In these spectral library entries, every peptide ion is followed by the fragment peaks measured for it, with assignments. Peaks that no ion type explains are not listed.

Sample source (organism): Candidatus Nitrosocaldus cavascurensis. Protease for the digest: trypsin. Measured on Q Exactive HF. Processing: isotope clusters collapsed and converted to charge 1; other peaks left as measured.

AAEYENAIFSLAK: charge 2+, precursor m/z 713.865
102.055 30 imm E
115.087 37 a2
136.076 35 imm Y
143.081 100 b2
147.112 13 y1
201.087 13 int. AE
218.150 17 y2
244.128 11 a3
272.124 52 b3
348.194 13 int. IFS
418.267 18 y4
565.334 58 y5
678.417 28 y6
749.453 27 y7
863.494 66 y8
992.539 69 y9
1155.600 46 y10
Conf.: 99%